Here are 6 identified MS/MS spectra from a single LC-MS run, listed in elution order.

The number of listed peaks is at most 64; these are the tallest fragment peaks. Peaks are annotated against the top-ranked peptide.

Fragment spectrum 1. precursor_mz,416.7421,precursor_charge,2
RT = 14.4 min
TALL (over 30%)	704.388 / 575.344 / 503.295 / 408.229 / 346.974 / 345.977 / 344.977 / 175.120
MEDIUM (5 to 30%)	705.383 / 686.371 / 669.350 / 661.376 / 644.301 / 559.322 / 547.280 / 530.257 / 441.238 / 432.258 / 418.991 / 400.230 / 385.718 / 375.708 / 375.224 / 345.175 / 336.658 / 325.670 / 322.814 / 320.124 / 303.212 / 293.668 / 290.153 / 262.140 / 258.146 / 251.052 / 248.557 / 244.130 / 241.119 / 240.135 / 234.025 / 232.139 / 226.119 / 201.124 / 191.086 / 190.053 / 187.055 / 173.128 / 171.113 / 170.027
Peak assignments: 262.140 = y2 +DK; 375.224 = y3 +L; 575.344 = y5 +SI; 704.388 = y6 +E; 258.146 = b2 +KE; 345.175 = b3 +S; 686.371 = b6 +ILD; 244.130 = y2-18; 240.135 = b2-18; 241.119 = b2-17; 441.238 = b4-17; 669.350 = b6-17; 408.229 = parent-17^2+
Suggested sequence: KESILDK [secure]

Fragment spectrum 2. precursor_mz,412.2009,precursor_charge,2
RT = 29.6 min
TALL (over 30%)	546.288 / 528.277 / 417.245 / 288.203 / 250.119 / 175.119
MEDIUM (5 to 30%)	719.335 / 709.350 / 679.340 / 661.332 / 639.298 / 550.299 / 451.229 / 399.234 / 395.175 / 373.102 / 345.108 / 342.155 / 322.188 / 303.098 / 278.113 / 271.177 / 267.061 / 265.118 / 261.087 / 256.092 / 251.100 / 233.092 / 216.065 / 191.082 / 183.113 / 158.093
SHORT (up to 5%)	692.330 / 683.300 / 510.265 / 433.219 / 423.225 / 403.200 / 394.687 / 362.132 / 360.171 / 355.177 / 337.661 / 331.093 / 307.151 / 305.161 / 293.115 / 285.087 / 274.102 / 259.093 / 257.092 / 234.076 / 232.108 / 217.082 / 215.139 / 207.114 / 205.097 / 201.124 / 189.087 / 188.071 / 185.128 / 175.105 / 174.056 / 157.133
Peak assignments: 175.119 = y1 +R; 322.188 = y2 +F; 451.229 = y3 +E; 550.299 = y4 +V; 679.340 = y5 +E; 274.102 = b3 +GSE; 158.093 = y1-17; 305.161 = y2-17; 433.219 = y3-18; 661.332 = y5-18; 256.092 = b3-18; 403.200 = parent-18^2+
Suggested sequence: GSEVEFR [secure]

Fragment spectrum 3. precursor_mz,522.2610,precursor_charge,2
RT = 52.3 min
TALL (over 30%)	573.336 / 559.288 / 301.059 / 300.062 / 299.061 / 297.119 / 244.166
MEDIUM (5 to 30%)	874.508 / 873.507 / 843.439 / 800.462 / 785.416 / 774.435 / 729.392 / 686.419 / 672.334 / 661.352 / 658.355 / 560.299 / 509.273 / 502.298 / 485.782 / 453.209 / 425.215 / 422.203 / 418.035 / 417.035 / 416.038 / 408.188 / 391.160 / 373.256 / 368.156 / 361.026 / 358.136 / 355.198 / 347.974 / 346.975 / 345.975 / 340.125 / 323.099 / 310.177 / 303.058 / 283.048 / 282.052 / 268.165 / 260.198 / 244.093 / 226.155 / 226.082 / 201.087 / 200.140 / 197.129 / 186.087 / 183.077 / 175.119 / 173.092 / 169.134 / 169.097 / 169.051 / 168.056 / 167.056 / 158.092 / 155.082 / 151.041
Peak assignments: 244.166 = y2 +PK; 559.288 = y4 +WE; 658.355 = y5 +V; 729.392 = y6 +A; 843.439 = y7 +N; 201.087 = b2 +EA; 226.155 = y2-18; 355.198 = y3-18; 183.077 = b2-18; 297.119 = b3-18; 368.156 = b4-18; 173.092 = a2
Suggested sequence: EANAVWEPK [secure]
Probably mixed in: ENNIAEVVR [z=2] - 175.119 = y1; 244.093 = b2; 358.136 = b3; 373.256 = y3; 502.298 = y4; 573.336 = y5; 686.419 = y6; 800.462 = y7

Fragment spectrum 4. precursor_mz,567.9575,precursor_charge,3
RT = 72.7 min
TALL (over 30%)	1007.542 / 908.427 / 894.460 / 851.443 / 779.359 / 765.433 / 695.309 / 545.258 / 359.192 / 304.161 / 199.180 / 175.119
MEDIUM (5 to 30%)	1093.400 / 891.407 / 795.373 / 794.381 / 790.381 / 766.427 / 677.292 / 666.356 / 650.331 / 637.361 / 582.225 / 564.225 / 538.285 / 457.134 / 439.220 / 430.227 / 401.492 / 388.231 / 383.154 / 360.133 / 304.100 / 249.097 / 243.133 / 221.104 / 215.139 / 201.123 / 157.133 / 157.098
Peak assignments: 359.192 = y3 +PDK; 430.227 = y4 +A; 666.356 = y6 +VH; 765.433 = y7 +V; 894.460 = y8 +E; 1007.542 = y9 +L; 582.225 = b5; 695.309 = b6 +L; 439.220 = y8-17^2+; 249.097 = b2-18; 564.225 = b5-18; 677.292 = b6-18; 790.381 = b7-18
Suggested sequence: EHNNSLLEVVHAPDK [secure]

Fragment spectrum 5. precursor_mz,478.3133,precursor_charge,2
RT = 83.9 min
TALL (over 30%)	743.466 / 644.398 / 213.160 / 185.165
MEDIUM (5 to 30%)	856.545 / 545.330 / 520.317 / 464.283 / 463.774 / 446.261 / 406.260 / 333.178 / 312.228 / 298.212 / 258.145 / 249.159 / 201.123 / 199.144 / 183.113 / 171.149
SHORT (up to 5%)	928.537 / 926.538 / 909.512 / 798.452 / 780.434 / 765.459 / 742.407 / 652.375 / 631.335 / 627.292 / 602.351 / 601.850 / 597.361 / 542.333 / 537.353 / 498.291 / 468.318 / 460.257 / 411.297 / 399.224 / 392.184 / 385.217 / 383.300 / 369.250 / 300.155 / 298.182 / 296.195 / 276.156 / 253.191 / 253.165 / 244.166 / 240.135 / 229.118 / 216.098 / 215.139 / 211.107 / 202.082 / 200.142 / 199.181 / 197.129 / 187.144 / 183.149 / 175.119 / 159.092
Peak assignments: 276.156 = y2 +EK; 333.178 = y3 +G; 446.261 = y4 +L; 545.330 = y5 +V; 644.398 = y6 +V; 743.466 = y7 +V; 856.545 = y8 +I; 213.160 = b2 +VI; 312.228 = b3 +V; 411.297 = b4 +V; 258.145 = y2-18; 185.165 = a2; 383.300 = a4; 171.149 = int(VV-28); 199.144 = int(VV); 298.212 = int(VVV); 300.155 = int(LGE); 369.250 = int(VVLG); 399.224 = int(VLGE)
Suggested sequence: VIVVVLGEK [secure]

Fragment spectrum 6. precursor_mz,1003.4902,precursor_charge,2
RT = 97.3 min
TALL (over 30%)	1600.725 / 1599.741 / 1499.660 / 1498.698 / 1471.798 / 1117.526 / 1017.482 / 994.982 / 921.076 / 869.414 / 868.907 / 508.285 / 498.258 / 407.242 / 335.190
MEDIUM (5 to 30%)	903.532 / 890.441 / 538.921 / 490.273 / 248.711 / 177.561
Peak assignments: 335.190 = y3 +TSK; 498.258 = y4 +Y; 890.441 = y7 +QTY; 1498.698 = y13; 1599.741 = y14 +T; 868.907 = y15^2+ +H; 407.242 = b4; 508.285 = b5 +T; 1017.482 = b10; 490.273 = b5-18; 994.982 = parent-17^2+; 869.414 = y15^2+ isotope
Suggested sequence: GVLHTTGGYMVQTYYTSK [probable]

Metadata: Sample source (organism): Aquifex aeolicus. Conditions of this sample: strain: VF5; material: cells; medium: SME mineral medium with thiosulfate under H2/CO2; time: late exponential phase; extract: total protein extract (5% SDS), S-Trap digestion. Digest: trypsin. Run on Q Exactive, fragmented with HCD.